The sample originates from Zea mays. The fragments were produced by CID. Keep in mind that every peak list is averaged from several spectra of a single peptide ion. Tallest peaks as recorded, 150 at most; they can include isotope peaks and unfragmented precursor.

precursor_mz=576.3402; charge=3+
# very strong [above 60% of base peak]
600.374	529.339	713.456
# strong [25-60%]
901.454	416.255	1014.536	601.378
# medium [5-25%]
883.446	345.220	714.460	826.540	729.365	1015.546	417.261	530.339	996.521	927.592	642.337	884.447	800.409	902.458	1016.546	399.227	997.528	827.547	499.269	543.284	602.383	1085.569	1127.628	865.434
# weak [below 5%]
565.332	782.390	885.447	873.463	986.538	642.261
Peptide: LKEGDVSATLLALAGLR [very high]
Elemental formula: C76H135N21O24 | Matched intensity: 95% | Bonds covered: 9 of 16 | Residues whose order the peaks leave open: L1-V6, G15-R17
Interpreted peaks: {"600.374": "y6", "529.339": "y5", "713.456": "y7", "901.454": "b9", "416.255": "y4", "1014.536": "b10", "601.378": "y6 M+1", "883.446": "b9-H2O", "345.220": "y3", "714.460": "y7 M+1", "826.540": "y8", "729.365": "b7", "1015.546": "b10 M+1", "417.261": "y4 M+1", "530.339": "y5 M+1", "996.521": "b10-H2O", "927.592": "y9", "642.337": "b6", "884.447": "b9-H2O M+1", "800.409": "b8", "902.458": "b9 M+1", "1016.546": "b10 M+2", "399.227": "y4-NH3", "997.528": "b10-H2O M+1", "827.547": "y8 M+1", "602.383": "y6 M+2", "1127.628": "b11", "782.390": "b8-H2O", "885.447": "b9-H2O M+2", "873.463": "a9", "986.538": "a10"}